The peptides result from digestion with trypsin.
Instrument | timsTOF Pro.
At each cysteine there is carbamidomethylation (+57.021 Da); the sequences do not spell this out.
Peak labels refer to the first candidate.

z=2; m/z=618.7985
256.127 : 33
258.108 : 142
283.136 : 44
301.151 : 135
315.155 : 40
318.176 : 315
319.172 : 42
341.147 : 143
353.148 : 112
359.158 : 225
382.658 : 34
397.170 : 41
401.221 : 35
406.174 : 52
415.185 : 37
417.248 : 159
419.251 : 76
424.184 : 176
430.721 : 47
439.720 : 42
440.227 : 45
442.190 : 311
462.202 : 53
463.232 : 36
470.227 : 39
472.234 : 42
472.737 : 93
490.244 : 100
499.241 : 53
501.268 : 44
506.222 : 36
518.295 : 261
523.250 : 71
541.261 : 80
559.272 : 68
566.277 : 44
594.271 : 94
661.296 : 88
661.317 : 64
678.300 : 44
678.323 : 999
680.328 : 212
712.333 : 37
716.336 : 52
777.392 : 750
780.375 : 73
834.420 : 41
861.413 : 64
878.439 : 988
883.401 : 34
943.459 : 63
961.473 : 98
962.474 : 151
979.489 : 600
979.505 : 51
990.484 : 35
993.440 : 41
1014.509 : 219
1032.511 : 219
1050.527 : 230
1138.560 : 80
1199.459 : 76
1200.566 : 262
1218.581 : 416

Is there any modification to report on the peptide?
The answer is no.

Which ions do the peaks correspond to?
318.18: y3 +NGK, 417.25: y4 +V, 518.30: y5 +T, 678.32: y6 +C, 777.39: y7 +V, 878.44: y8 +T, 439.72: y8^2, 979.49: y9 +T, 490.24: y9^2, 1050.53: y10 +A, 258.11: b3 +DAA, 359.16: b4 +T, 559.27: b6 +TV, 301.15: y3-NH3, 501.27: y5-NH3, 661.30: y6-NH3, 861.41: y8-NH3, 430.72: y8-H2O^2, 961.47: y9-H2O, 962.47: y9-NH3, 1032.51: y10-H2O, 341.15: b4-H2O, 442.19: b5-H2O, 541.26: b6-H2O, 462.20: internal TTVC

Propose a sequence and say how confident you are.
DAATTVCTVNGK, very high, 99%

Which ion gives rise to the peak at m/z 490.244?
m/z 490.244 represents y9^2, namely the last 9 residues (TTVCTVNGK), charge 2+.

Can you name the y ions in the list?
y3, y4, y5, y6, y7, y8, y9 and y10.

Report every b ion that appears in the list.
b3, b4 and b6.